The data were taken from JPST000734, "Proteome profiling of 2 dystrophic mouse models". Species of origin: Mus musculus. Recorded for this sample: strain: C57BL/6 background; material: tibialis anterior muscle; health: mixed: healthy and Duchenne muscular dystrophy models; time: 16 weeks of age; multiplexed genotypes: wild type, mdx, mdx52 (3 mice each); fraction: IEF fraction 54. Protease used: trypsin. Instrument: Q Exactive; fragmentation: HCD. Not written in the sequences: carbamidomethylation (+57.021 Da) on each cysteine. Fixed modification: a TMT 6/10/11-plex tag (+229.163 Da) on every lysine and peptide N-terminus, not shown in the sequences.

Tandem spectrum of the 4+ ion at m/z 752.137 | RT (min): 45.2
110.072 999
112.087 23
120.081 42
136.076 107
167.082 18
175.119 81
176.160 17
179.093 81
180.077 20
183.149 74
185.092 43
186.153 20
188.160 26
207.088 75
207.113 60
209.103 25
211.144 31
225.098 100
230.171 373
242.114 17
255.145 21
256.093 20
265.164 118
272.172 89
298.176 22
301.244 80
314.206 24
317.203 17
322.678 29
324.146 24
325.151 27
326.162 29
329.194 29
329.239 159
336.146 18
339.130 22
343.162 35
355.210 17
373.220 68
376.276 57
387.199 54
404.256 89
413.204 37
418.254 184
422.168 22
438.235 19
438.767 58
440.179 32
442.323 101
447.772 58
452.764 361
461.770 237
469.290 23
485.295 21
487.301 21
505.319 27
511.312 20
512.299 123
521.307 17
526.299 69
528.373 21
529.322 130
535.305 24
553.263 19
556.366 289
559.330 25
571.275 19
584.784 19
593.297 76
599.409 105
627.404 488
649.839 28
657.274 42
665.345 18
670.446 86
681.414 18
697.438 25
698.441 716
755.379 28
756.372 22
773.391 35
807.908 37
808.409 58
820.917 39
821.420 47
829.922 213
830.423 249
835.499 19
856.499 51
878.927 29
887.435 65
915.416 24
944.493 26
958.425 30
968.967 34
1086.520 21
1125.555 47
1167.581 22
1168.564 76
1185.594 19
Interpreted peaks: 110.072 is imm. H | 112.087 is imm. R-NH3 | 120.081 is imm. F | 136.076 is imm. Y | 175.119 is y1 | 183.149 is internal LP-CO | 207.088 is internal HS-H2O | 209.103 is internal AH | 211.144 is internal LP | 225.098 is internal HS | 230.171 is intact tag | 255.145 is y2-NH3 | 265.164 is y4²⁺ | 272.172 is y2 | 298.176 is internal PIS | 301.244 is a1 | 322.678 is y5²⁺ | 329.239 is b1 | 355.210 is y3-H2O | 373.220 is y3 | 387.199 is y6²⁺ | 413.204 is internal PISD | 418.254 is b6²⁺ | 442.323 is b2 | 452.764 is b7-H2O²⁺ | 461.770 is b7²⁺ | 511.312 is y4-H2O | 512.299 is y4-NH3 | 526.299 is b8-H2O²⁺ | 528.373 is a3 | 529.322 is y4 | 535.305 is b8²⁺ | 556.366 is b3 | 584.784 is y10-NH3²⁺ | 593.297 is y10²⁺ | 599.409 is a4 | 627.404 is b4 | 649.839 is y11²⁺ | 657.274 is internal PISDED | 665.345 is b10-H2O²⁺ | 670.446 is a5 | 681.414 is b5-NH3 | 698.441 is b5 | 755.379 is y6-H2O | 756.372 is y6-NH3 | 773.391 is y6 | 820.917 is y15-H2O²⁺ | 821.420 is y15-H2O²⁺+i | 829.922 is y15²⁺ | 830.423 is y15²⁺+i | 835.499 is b6 | 878.927 is y16-NH3²⁺ | 887.435 is y16²⁺ | 958.425 is y8-NH3 | 968.967 is y17²⁺ | 1167.581 is y10-H2O | 1168.564 is y10-NH3 | 1185.594 is y10
First choice: VINAAHSFYN(+0.98)GTTTLPISDEDRTPR (secure)
Chemical formula: C128[13C]4H206N35[15N]O44; Theoretical neutral mass: 3004.5093 Da; Bonds covered: 18 of 24; Source protein: GMP synthase [glutamine-hydrolyzing] (Gmps, Q3THK7); Location: 296-320; Stretches of unproven order: G11-T14, P16-D19